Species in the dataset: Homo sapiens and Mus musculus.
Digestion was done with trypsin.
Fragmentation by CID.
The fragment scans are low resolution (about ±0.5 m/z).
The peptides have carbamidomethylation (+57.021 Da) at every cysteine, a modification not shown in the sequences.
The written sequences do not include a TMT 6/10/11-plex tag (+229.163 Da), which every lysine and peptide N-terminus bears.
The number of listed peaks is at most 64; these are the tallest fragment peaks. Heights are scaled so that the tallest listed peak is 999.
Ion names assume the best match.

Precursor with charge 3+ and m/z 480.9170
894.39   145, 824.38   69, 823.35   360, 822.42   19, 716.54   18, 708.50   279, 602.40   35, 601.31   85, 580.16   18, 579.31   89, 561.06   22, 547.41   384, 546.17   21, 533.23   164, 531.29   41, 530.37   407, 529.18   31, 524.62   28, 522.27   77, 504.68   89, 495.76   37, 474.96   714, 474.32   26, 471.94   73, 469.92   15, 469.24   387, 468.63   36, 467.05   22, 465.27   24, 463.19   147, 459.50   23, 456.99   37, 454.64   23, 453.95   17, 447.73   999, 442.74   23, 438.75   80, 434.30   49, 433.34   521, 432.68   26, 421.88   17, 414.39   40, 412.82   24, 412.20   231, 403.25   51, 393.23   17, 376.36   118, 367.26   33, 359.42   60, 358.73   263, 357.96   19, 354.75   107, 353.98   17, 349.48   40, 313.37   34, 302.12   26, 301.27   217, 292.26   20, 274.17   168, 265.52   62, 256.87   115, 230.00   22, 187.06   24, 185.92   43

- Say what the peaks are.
  447.73: b6^2, 474.96: p-H2O^3, 433.34: y2, 530.37: y3-NH3, 547.41: y3, 823.35: b5, 412.20: b5^2, 274.17: y3^2, 894.39: b6, 376.36: y1, 354.75: b4^2, 504.68: b7^2, 579.31: b3, 601.31: y4-NH3, 438.75: b6-H2O^2, 522.27: b2, 824.38: b5 isotope, 434.30: y2 isotope, 531.29: y3-NH3 isotope, 495.76: b7-H2O^2, 602.40: y4-NH3 isotope, 367.26: y5^2, 580.16: b3 isotope

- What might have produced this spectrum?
  EYGEDANGK
Match confidence: 99%
Alternative assignments: none

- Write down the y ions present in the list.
  y1, y2, y3 and y5.

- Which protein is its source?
  Carnosine N-methyltransferase (Carnmt1, Q80UY1, Mus musculus), residues 129 to 137.

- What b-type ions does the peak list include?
  b2, b3, b4, b5, b6 and b7.